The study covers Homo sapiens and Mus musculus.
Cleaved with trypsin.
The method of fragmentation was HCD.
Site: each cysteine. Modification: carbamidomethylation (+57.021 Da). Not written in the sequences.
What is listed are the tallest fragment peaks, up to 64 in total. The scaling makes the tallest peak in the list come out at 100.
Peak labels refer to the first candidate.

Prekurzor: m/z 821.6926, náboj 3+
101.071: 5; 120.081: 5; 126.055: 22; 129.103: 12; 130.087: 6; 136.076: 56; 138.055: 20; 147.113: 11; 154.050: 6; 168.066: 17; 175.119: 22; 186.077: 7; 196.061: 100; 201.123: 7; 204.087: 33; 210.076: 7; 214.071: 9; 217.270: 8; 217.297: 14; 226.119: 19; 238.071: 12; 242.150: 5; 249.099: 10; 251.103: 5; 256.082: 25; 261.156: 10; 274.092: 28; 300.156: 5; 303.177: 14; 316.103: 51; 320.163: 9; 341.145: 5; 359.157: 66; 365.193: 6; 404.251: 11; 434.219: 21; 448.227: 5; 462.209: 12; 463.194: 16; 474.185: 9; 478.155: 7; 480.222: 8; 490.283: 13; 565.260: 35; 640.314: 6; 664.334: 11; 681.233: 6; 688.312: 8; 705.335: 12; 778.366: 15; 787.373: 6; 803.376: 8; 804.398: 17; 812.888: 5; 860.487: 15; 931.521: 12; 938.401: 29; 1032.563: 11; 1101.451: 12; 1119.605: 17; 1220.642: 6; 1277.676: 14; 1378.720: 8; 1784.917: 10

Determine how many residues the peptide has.
Peptide length = 21 residues.

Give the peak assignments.
175.119 y1, 303.177 y2, 434.219 y3, 565.260 y4, 664.334 y5, 778.366 y6, 938.401 y7, 1101.451 y8, 365.193 b3, 480.222 b4, 705.335 b6, 804.398 b7, 249.099 b2-17, 462.209 b4-18, 463.194 b4-17, 688.312 b6-17, 787.373 b7-17, 101.071 a1, 341.145 DPQ internal, 136.076 imm(Y)

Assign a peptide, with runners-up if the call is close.
QHVDPQVTGGNDNYCNVMMQR, probability 0.99

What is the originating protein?
Ribonuclease 4 (Rnase4, Q8C7E4, Mus musculus), residues 40 to 60.

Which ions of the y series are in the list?
y1, y2, y3, y4, y5, y6, y7 and y8.

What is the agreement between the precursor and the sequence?
The mass error is +1.4 ppm, as the calculated m/z is 821.6915.